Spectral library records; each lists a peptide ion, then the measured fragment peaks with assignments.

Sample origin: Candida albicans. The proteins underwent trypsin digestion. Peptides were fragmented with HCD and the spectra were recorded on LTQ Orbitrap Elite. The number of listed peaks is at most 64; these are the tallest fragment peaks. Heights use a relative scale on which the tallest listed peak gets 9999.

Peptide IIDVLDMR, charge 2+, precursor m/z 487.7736
306.1613 (9999) <y2>
748.3696 (7895) <y6>
199.1817 (7538) <a2>
120.0817 (5527)
175.1200 (2817) <y1>
633.3415 (2116) <y5>
209.1298 (1832)
861.4556 (1650) <y7>
153.1396 (1496)
625.3394 (1359)
227.1767 (1175) <b2>
181.1344 (1172)
136.0764 (1162)
342.2048 (1158) <b3>
110.0722 (1121)
215.1397 (1121)
680.8726 (983)
534.2731 (955) <y4>
575.8059 (929)
158.0932 (900) <y1-NH3>
129.1032 (867)
229.1197 (828) <internal-ID>
289.1352 (821) <y2-NH3>
430.2326 (806)
187.1089 (787) <internal-DV-CO>
185.0928 (773)
233.1663 (690)
215.1040 (670) <internal-DV>
147.1135 (669)
651.3512 (667)
764.4377 (628)
102.0559 (589)
235.1073 (560)
193.0983 (520)
249.1243 (519)
328.1911 (519) <internal-IDV>
421.1860 (517) <y3>
522.3094 (515)
426.2509 (505)
207.1138 (478)
404.1624 (471) <y3-NH3>
308.1586 (457)
545.3053 (445)
204.1359 (439)
213.0877 (421)
130.0872 (409)
443.2148 (407) <internal-DVLD>
231.1141 (394)
143.1184 (392)
171.1138 (382)
243.1352 (382)
112.0878 (378) <R-NH3 immonium>
201.1241 (363) <internal-ID-CO>
174.0703 (361)
548.2891 (360)
731.3440 (344) <y6-NH3>
104.0537 (342) <M immonium>
958.4222 (278)
173.1290 (276)
261.1605 (264)
692.3754 (261)
517.2457 (257) <y4-NH3>
103.0549 (256)
183.1133 (256)
Conf.: confident, 99%

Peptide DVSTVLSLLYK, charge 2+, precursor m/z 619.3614
187.1089 (9999) <a2>
215.1041 (2744) <b2>
120.0818 (2038)
736.4650 (1640) <y6>
147.1137 (1529) <y1>
129.1031 (1505) <y1-H2O>
1023.6154 (1446) <y9>
110.0723 (1401)
136.0766 (1389) <Y immonium>
310.1786 (1271) <y2>
130.0871 (1055) <y1-NH3>
201.1247 (966) <internal-TV>
623.3821 (953) <y5>
142.0873 (897)
127.0876 (882)
835.5325 (705) <y7>
314.2094 (702) <internal-TVL>
270.1464 (668) <internal-VST-H2O>
367.1637 (662)
423.2656 (638) <y3>
169.0981 (604)
187.1438 (594)
173.1293 (577) <internal-TV-CO>
155.0824 (569)
385.1744 (568) <b4-H2O>
284.1263 (539) <b3-H2O>
267.1184 (531)
296.1983 (493) <internal-TVL-H2O>
171.0779 (493) <internal-ST-H2O>
936.5856 (472) <y8>
143.1188 (460)
189.0879 (453) <internal-ST>
248.1626 (436)
294.1823 (430)
102.0558 (398)
104.0536 (396)
197.1299 (390)
215.1368 (373)
161.0930 (366) <internal-ST-CO>
397.1990 (347)
101.0721 (344)
185.1656 (341) <internal-VL-CO>
470.2678 (340)
583.3494 (336)
484.2419 (334) <b5-H2O>
288.1583 (332) <internal-VST>
116.0719 (314)
249.1617 (310)
565.3374 (296)
268.1659 (294)
536.3470 (284) <y4>
143.0824 (281)
452.2549 (280)
183.1501 (268)
175.1200 (265)
183.1140 (262) <internal-TV-H2O>
159.0925 (261)
222.0961 (255)
211.1454 (247)
213.1611 (245) <internal-VL>
836.4459 (242)
216.1038 (239)
243.1365 (234)
170.0824 (234)
Conf.: confident, 99%

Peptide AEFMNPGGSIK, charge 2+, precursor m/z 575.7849
120.0817 (9999) <F immonium>
558.3283 (8280) <y6>
201.0882 (6723) <b2>
173.0932 (6137) <a2>
110.0722 (5849)
136.0765 (3996)
672.3718 (3430) <y7>
102.0559 (2851) <E immonium>
262.1198 (2514)
950.4824 (2450) <y9>
803.4115 (2351) <y8>
788.3938 (2164)
251.1224 (2121) <internal-FM-CO>
129.1031 (1974) <y1-H2O>
348.1578 (1881) <b3>
147.1136 (1871) <y1>
235.1205 (1782)
203.1193 (1701)
199.1453 (1671)
155.0823 (1587) <internal-PG>
463.2312 (1522)
171.1503 (1340)
358.1522 (1312)
511.7581 (1195)
212.1043 (1117) <internal-NP>
116.0716 (1110)
299.1364 (1099) <internal-PGGS>
175.1202 (1067)
674.3568 (1048)
230.1150 (1023)
104.0539 (975) <M immonium>
481.2066 (948)
281.1258 (923)
130.0871 (919) <y1-NH3>
701.2931 (901)
213.0885 (833)
279.1176 (810) <internal-FM>
166.0623 (768)
461.2777 (757) <y5>
310.1765 (749)
760.3890 (721)
394.2137 (712)
468.2224 (685)
234.1243 (666)
246.0920 (638) <internal-MN>
404.2541 (626) <y4>
360.1573 (570)
140.0713 (568)
655.3489 (568) <y7-NH3>
393.1630 (565) <internal-FMN>
412.2222 (564) <internal-PGGSI>
540.3207 (562) <y6-H2O>
346.2149 (556)
207.1258 (552)
384.2274 (526)
199.1814 (508)
195.0769 (488)
771.3625 (481)
260.1992 (448) <y2>
249.1248 (429)
195.0896 (428)
185.0926 (424)
925.4522 (423)
223.1566 (406)
Conf.: confident, 99%